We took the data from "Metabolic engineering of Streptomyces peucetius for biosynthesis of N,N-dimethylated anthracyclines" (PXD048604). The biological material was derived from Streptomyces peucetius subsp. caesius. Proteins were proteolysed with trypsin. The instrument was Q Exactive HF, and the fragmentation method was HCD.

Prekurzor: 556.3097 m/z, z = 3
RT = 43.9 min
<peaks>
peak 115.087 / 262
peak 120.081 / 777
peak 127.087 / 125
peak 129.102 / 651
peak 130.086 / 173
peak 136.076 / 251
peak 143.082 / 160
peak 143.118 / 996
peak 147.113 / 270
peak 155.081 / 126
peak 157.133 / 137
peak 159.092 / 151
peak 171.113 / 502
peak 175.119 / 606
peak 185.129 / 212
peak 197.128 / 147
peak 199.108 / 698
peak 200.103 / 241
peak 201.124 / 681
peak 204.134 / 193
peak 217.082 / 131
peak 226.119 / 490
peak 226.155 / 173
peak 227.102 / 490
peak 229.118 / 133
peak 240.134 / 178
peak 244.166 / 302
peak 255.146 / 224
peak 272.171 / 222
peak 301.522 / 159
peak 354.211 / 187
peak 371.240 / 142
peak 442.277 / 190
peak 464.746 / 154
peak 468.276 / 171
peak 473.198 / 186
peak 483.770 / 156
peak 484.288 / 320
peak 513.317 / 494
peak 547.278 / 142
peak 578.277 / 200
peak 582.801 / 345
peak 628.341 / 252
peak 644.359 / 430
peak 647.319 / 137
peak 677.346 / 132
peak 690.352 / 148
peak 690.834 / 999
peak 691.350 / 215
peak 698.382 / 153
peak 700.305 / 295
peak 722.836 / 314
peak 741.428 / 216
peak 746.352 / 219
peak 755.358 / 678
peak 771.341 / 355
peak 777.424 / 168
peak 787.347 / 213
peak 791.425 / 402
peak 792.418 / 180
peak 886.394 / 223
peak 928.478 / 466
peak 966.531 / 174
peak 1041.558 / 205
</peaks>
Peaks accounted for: 175.12 is y1 +R, 272.17 is y2 +P, 371.24 is y3 +V, 442.28 is y4 +A, 513.32 is y5 +A, 644.36 is y6 +M, 791.43 is y7 +F, 928.48 is y8 +H, 464.75 is y8²⁺, 1041.56 is y9 +L, 171.11 is b2 +GL, 698.38 is b13²⁺, 255.15 is y2-NH3, 354.21 is y3-NH3, 143.12 is a2, 244.17 is a3, 120.08 is imm(F)
Sequence: GLTPEKLHFMAAVPR (confidence 0.99)
Modifications: none
Chemical formula: C76H123N21O19S
Calculated monoisotopic mass: 1665.9025 Da
Precursor mass error: +2.9 ppm
Intensity explained: 34%
Cleavages seen: 10 of 14
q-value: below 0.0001
Source protein: Type VII secretion protein EccCa (eccCa, A0ABY6ID25)
Location: 1025-1039
Taxon: Streptomyces peucetius
Residues whose order the peaks leave open: G1-L2, T3-K6